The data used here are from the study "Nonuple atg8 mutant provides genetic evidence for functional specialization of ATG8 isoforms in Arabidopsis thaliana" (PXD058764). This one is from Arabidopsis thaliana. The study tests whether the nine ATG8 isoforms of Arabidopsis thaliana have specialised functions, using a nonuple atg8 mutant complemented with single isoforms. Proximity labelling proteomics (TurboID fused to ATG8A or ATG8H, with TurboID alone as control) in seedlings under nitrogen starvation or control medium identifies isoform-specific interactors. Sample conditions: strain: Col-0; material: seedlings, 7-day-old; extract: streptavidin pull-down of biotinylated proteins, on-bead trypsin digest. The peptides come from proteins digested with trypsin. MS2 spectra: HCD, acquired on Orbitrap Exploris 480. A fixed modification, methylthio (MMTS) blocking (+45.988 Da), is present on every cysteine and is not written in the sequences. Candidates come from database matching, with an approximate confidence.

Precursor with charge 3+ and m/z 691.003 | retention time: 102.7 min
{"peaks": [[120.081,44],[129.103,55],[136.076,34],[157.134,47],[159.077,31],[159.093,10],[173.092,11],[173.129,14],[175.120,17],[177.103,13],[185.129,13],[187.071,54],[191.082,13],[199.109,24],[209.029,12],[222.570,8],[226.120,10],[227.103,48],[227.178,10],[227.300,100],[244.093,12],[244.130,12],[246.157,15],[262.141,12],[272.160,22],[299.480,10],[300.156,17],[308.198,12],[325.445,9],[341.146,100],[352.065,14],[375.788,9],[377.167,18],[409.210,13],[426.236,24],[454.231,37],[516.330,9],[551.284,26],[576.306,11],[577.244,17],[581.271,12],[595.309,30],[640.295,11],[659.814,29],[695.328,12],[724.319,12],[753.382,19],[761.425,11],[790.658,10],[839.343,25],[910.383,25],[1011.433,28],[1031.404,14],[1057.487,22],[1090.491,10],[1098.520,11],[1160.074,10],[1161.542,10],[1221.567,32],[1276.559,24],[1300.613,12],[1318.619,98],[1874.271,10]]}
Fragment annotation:
| m/z | ion |
|---|---|
| 262.141 | y2 |
| 377.167 | y3 |
| 577.244 | y5 |
| 724.319 | y6 |
| 839.343 | y7 |
| 910.383 | y8 |
| 1011.433 | y9 |
| 1221.567 | y11 |
| 1318.619 | y12 |
| 659.814 | y12(2+) |
| 187.071 | b2 |
| 300.156 | b3 |
| 640.295 | b6 |
| 753.382 | b7 |
| 244.130 | y2-18 |
| 1300.613 | y12-18 |
| 159.077 | a2 |
| 272.160 | a3 |
| 308.198 | int. LPP |
| 341.146 | int. PEN |
| 454.231 | int. IPEN |
| 551.284 | int. PENLP |
| 595.309 | int. PPLTAD |
| 120.081 | imm. F |
Peptide matches:
* DAIPENLPPLTADFAEDKD [0.99]
Formula: C91H139N21O34; Intensity explained: 50%; Bond coverage: 12 of 18; Source protein: Albumin (ALB, P02769); Protein positions: 319-337; Taxon: Bos taurus; Observed mass: 2069.987 Da